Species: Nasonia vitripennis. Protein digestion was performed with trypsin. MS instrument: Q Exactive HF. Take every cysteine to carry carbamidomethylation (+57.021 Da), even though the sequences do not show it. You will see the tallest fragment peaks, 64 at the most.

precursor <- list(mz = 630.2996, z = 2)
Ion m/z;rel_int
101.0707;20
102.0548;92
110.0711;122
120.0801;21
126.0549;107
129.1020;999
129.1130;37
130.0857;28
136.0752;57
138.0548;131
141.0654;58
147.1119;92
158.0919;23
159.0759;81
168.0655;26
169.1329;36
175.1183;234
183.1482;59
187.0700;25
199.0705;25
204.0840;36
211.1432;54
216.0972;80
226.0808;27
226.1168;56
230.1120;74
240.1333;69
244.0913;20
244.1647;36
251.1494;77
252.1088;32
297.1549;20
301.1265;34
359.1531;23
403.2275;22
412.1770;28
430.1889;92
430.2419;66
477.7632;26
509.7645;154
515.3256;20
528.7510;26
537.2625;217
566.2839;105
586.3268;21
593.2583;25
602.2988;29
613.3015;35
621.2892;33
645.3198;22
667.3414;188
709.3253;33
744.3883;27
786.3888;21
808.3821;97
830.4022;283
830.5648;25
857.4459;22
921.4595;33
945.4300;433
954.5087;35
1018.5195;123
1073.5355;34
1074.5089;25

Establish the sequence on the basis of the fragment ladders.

Precursor (2+) at m/z 630.2996: neutral mass 1258.585 Da.

Here is the y series, read from the C-terminus and starting from water plus a proton (19.018):
y1 175.1183: +156.1005 = R
y3 403.2275: +228.1092 = a mass that would fit D + L/I, or E + V, or M + P
y4 566.2839: +163.0564 = Y
y5 667.3414: +101.0575 = T
y6 830.4022: +163.0608 = Y
y7 945.4300: +115.0278 = D
y8 1073.5355: +128.1055 = K
Delta mass, final y ion to intact peptide (MH+): 186.06 = a mass that would fit A + D, or E + G

b series, N-terminal end first, starting from the mass of a proton (1.007):
b 187.0700: +186.0627 = a mass that would fit W, or A + D, or E + G
b 430.1889: +243.1189 = a mass that would fit D + K, or G + W, or R + S
b 593.2583: +163.0694 = Y

Combined: <gap 186.0627>KDYTY<gap 228.1092>R. These steps give only the mass of each gap.

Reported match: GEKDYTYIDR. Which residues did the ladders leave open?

186.0627 Da is GE, whose residues add up to 186.064.
228.1092 Da is ID, whose residues add up to 228.111.
The whole peptide comes to 1258.583 Da, against 1258.585 measured.

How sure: 99%
Fragment annotation:
y7	945.4300
y6	830.4022
y1	175.1183
y8++	537.2625
y5	667.3414
y4	566.2839
b4	430.1889
immonium E	102.0548
a2	159.0759
immonium Y	136.0752
immonium R	129.1130
y8	1073.5355
prec-H2O++	621.2892
b4-H2O	412.1770
y8-NH3++	528.7510
b5	593.2583
b2	187.0700
y1-NH3	158.0919
y3	403.2275
b3-H2O	297.1549